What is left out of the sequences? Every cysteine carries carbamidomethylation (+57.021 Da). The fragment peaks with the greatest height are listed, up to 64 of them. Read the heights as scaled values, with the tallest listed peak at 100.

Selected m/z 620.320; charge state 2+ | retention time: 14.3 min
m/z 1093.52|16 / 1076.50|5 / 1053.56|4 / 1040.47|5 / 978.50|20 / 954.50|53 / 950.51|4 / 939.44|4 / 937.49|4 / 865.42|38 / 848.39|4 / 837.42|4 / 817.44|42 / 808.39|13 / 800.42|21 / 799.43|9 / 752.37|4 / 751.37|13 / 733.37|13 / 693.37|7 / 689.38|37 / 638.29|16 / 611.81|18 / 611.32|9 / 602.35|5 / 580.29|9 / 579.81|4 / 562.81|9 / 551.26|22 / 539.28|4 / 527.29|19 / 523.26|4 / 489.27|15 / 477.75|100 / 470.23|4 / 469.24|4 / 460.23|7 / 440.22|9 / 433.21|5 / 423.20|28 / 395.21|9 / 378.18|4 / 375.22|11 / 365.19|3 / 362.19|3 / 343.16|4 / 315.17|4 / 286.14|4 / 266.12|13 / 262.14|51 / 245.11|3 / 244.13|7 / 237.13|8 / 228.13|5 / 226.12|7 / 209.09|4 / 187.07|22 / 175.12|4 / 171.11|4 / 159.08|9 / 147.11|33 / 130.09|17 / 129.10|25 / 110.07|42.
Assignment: DAVHQSINIDK
ID confidence: confident
Mods: none | Chemical formula: C52H86N16O19 | Calculated monoisotopic mass: 1238.6255 Da | Intensity explained: 89% | From protein: Heme transport protein HutA (VC_A0576, Q9KM13) | Species: Vibrio cholerae
Peak annotations:
m/z 147.11: y1
m/z 262.14: y2
m/z 375.22: y3
m/z 489.27: y4
m/z 602.35: y5
m/z 689.38: y6
m/z 817.44: y7
m/z 954.50: y8
m/z 477.75: y8^2
m/z 527.29: y9^2
m/z 562.81: y10^2
m/z 187.07: b2
m/z 286.14: b3
m/z 423.20: b4
m/z 551.26: b5
m/z 638.29: b6
m/z 751.37: b7
m/z 865.42: b8
m/z 433.21: b8^2
m/z 978.50: b9
m/z 1093.52: b10
m/z 129.10: y1-H2O
m/z 130.09: y1-NH3
m/z 244.13: y2-H2O
m/z 245.11: y2-NH3
m/z 799.43: y7-H2O
m/z 800.42: y7-NH3
m/z 469.24: y8-NH3^2
m/z 733.37: b7-H2O
m/z 848.39: b8-NH3
m/z 1076.50: b10-NH3
m/z 159.08: a2
m/z 395.21: a4
m/z 523.26: a5
m/z 837.42: a8
m/z 950.51: a9
m/z 611.32: prec-H2O^2
m/z 611.81: prec-NH3^2
m/z 171.11: int(AV)
m/z 228.13: int(IN)
m/z 237.13: int(VH)
m/z 266.12: int(HQ)
m/z 315.17: int(SIN)
m/z 343.16: int(NID)
m/z 365.19: int(VHQ)
m/z 110.07: immonium H

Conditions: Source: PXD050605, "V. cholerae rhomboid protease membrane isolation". The sample analysed here came from Vibrio cholerae O1 biovar El Tor str. N16961. The digesting enzyme was trypsin. The instrument used was Orbitrap Fusion Lumos.